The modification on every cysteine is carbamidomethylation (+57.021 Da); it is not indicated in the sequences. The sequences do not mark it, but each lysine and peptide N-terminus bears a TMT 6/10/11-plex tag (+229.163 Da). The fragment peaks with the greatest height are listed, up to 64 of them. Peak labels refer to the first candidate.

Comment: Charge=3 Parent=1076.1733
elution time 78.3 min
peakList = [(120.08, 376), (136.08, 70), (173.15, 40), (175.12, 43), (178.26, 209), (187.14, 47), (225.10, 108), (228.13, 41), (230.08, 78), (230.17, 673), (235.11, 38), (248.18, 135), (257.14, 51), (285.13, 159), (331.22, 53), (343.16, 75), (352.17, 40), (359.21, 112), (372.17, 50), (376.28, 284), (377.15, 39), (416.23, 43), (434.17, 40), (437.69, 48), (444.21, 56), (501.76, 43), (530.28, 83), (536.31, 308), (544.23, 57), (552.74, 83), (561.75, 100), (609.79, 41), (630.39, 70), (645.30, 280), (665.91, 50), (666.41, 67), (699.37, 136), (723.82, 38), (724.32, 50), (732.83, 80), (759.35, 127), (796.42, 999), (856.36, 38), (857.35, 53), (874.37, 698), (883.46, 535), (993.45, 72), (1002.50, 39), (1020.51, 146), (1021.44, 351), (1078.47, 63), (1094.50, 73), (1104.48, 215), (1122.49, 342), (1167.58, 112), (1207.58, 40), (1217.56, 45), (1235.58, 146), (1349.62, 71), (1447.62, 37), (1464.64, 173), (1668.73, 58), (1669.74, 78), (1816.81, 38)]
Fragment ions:
  796.42 y4
  874.37 b6
  230.17 whole tag
  883.46 y5
  120.08 F immonium
  1021.44 b7
  1122.49 b8
  536.31 y2
  376.28 y1
  645.30 b4
  1104.48 b8-18
  1464.64 b11
  285.13 int(FH)
  1020.51 y6
  1235.58 b9
  699.37 y3
  759.35 b5
  359.21 b1
  1167.58 y7
  225.10 int(HS)
  530.28 b3
  230.08 int(ND)
  1669.74 b13 M+1
  343.16 int(LND)
  1094.50 a8
  993.45 a7
  1349.62 b10
  136.08 Y immonium
  1668.73 b13
  444.21 int(TLND)
  331.22 a1
  857.35 b6-17
  257.14 int(FH-28)
  372.17 int(FHS)
  1217.56 b9-18
  501.76 y6-18(2+)
  416.23 b2
  228.13 int(LN)
  434.17 int(NDFG)
  352.17 int(FGF)
  1207.58 a9
  377.15 int(NDF)
  1002.50 y6-18
  856.36 b6-18
  1447.62 b11-17
Hits:
* EGNDNDFTLNDFGFMIFHSPYCK [0.99]
Mods: only the fixed ones
Precursor error: +1.2 ppm
Residues the ladder does not order: F12-G13, F14-I16

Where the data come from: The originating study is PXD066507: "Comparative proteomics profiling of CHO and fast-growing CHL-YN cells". The material is from Cricetulus griseus. The protease used was trypsin. Fragmentation by HCD; spectra measured on Orbitrap Fusion Lumos.